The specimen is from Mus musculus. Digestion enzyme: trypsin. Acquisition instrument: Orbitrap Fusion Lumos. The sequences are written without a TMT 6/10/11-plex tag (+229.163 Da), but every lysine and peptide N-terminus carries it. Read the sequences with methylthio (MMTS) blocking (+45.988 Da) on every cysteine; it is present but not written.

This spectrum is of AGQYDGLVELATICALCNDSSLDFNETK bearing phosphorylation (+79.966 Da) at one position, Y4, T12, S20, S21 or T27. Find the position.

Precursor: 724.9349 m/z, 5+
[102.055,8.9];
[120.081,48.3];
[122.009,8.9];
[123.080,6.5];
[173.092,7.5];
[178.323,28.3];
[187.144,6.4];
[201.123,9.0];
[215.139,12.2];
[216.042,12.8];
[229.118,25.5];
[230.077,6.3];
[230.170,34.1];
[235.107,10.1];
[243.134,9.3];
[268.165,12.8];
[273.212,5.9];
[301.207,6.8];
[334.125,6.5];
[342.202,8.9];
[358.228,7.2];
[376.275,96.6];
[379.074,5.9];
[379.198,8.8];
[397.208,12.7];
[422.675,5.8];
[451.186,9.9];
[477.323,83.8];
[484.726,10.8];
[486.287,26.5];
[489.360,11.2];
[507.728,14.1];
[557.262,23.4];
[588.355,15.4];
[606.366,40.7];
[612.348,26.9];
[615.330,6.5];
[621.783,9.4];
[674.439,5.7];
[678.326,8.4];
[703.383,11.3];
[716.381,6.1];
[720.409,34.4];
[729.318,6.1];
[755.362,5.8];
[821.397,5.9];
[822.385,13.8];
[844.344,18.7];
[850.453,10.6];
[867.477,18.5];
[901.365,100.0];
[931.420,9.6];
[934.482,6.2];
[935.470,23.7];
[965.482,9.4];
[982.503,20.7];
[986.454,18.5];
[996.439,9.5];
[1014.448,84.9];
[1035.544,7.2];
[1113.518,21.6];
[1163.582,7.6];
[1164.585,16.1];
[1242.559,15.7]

Evidence: b6+ at 901.365, b7+ at 1014.448 and b8+ at 1113.518. Fits Y4. Does not fit T12. b6+ at 901.365, b7+ at 1014.448 and b8+ at 1113.518: consistent with Y4, not with S20. For b6+ at 901.365, b7+ at 1014.448 and b8+ at 1113.518, Y4 gives a match and placement on S21 gives none. Site: Y4. Peptide: AGQY(ph)DGLVELATICALCNDSSLDFNETK.

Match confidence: 99%
Labelled peaks:
* 102.055 = Imm-E
* 120.081 = Imm-F
* 173.092 = int(AT)
* 187.144 = int(TI-CO)
* 201.123 = int(SL)
* 215.139 = int(TI)
* 216.042 = Imm-Y(ph)
* 229.118 = int(VE)
* 230.077 = int(ND)
* 230.170 = tag ion
* 243.134 = int(EL)
* 273.212 = a1+
* 301.207 = b1+
* 334.125 = int(ICA)
* 342.202 = int(LVE)
* 358.228 = b2+
* 376.275 = y1+
* 379.074 = int(CND)
* 477.323 = y2+
* 486.287 = b3+
* 588.355 = y3-H2O+
* 606.366 = y3+
* 703.383 = y4-NH3+
* 720.409 = y4+
* 729.318 = b4+
* 844.344 = b5+
* 850.453 = y5-NH3+
* 867.477 = y5+
* 901.365 = b6+
* 965.482 = y6-NH3+
* 982.503 = y6+
* 986.454 = a7+
* 996.439 = b7-H2O+
* 1014.448 = b7+
* 1113.518 = b8+
* 1242.559 = b9+